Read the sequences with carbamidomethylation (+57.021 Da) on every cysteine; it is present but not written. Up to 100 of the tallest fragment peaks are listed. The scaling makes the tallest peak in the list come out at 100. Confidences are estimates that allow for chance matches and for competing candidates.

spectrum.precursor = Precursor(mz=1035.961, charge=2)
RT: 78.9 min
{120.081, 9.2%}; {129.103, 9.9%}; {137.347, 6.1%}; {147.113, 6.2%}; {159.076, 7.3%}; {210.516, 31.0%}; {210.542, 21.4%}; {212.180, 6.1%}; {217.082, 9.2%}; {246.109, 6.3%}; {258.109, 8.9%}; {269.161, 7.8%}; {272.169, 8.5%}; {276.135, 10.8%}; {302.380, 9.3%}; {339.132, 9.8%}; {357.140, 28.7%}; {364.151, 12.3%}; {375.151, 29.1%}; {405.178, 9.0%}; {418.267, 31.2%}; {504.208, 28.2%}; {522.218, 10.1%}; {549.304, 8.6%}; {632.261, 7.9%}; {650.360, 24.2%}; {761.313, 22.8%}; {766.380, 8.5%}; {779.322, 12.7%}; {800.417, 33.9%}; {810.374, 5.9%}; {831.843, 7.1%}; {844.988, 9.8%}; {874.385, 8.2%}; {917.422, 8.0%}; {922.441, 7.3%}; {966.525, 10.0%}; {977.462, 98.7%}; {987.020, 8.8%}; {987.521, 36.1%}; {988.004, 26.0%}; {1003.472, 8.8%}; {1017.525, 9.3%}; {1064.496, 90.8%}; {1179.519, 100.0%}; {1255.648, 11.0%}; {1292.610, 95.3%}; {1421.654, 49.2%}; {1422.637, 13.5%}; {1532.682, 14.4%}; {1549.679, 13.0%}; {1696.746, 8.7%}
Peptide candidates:
* SASEFQELDSPDDTMGTIK [99%]
Modifications: none
Calculated monoisotopic mass: 2069.9099 Da
Protein match: Mitogen-activated protein kinase kinase kinase kinase 2 (MAP4K2, Q12851)
Residues: 385-403
Residues whose order the peaks leave open: S1-A2, P11-D13, G16-I18
Ions assigned: y1 = 147.113 | y4 = 418.267 | y5 = 549.304 | y6 = 650.360 | y9 = 977.462 | y10 = 1064.496 | y11 = 1179.519 | y12 = 1292.610 | y13 = 1421.654 | b2 = 159.076 | b3 = 246.109 | b4 = 375.151 | b5 = 522.218 | b7 = 779.322 | y1-H2O = 129.103 | y14-NH3 = 1532.682 | b4-H2O = 357.140 | b5-H2O = 504.208 | b6-H2O = 632.261 | b7-H2O = 761.313 | b8-H2O = 874.385 | internal-SE = 217.082 | internal-QE = 258.109 | internal-FQ = 276.135 | internal-SEF = 364.151 | internal-EFQ = 405.178 | imm. F = 120.081

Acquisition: Sample species: Homo sapiens. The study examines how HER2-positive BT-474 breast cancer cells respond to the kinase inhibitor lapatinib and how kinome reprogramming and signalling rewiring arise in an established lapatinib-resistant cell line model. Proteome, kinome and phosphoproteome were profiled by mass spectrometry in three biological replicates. The sample: material: cultured breast cancer cells. The protein sample was treated with trypsin for digestion. Fragment ions were generated by HCD.